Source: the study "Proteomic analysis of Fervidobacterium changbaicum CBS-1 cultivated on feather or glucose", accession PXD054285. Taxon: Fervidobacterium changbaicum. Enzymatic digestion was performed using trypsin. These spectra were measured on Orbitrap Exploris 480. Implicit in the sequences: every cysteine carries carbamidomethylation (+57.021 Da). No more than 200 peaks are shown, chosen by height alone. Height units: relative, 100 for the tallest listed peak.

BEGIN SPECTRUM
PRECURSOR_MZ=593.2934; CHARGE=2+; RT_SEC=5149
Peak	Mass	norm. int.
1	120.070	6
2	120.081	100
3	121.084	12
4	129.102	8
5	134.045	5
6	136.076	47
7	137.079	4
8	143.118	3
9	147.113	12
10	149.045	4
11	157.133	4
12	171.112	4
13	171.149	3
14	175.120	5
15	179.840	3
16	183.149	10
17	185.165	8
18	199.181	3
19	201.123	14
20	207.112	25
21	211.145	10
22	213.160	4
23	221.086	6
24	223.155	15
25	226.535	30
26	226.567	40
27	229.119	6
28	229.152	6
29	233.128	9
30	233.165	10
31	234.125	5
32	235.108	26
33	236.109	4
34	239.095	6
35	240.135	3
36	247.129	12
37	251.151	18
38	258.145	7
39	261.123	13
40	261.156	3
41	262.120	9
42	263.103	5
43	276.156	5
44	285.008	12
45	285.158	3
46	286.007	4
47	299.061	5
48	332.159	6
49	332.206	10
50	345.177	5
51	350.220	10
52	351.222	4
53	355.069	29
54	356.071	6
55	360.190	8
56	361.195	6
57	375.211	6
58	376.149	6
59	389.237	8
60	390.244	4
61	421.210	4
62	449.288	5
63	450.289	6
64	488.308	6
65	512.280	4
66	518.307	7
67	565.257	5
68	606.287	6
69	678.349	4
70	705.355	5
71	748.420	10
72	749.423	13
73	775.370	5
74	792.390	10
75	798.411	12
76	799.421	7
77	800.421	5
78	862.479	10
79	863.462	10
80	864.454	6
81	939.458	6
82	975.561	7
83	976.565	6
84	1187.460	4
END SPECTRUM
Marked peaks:
  134.05 y(1)
  247.13 y(2)
  235.11 b(2)
  421.21 b(4)
  565.26 b(6)
  678.35 b(7)
  792.39 b(8)
  939.46 b(9)
  229.12 y(2)-H2O
  775.37 b(8)-NH3
  207.11 a(2)
  240.14 int AVS-H2O
  258.15 int AVS
  285.16 int GIN
  345.18 int AVSS
  120.08 imm. F
  136.08 imm. Y
  121.08 imm. F M+1
  137.08 imm. Y M+1
  236.11 b(2) M+1
Top hit: YAVSSGINFID - 90%
Elemental formula: C54H80N12O18 | Calculated mass: 1184.5714 Da | Explained intensity: 35% | Cleavages seen: 7 of 10 | Taxon: Fervidobacterium changbaicum | Observed mass: 1184.572 Da | Termini: one end was not made by the enzyme